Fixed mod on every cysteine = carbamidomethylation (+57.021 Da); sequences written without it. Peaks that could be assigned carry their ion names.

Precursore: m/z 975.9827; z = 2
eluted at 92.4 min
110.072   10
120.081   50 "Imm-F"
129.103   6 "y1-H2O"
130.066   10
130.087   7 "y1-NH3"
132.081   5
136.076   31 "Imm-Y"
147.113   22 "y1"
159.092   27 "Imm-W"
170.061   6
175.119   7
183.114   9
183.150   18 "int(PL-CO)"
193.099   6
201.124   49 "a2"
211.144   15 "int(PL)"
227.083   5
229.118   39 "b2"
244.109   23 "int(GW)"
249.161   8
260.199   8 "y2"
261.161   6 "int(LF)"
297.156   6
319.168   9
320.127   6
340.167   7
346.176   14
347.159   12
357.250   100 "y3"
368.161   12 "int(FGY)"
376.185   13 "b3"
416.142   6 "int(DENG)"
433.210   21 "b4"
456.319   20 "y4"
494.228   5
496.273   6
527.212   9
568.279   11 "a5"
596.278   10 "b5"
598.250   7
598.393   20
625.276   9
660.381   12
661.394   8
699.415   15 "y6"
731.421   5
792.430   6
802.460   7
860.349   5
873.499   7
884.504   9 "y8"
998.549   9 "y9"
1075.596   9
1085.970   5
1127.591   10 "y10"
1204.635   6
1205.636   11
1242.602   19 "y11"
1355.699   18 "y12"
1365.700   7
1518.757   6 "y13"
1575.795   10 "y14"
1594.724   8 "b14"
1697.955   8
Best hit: DLFGYLDENGQGWVPLK [confident, 99%]
Modified residues: none
Chemical formula: C91H131N21O27
Share of listed intensity explained: 69%
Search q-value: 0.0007

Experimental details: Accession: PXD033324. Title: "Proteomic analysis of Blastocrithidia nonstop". Conditions of this sample: organism: Blastocrithidia nonstop; strain: p57; material: cells; extract: tryptic peptides (FASP). Peptides were produced with trypsin as the protease. How were the spectra acquired? On LTQ Orbitrap Elite, using HCD.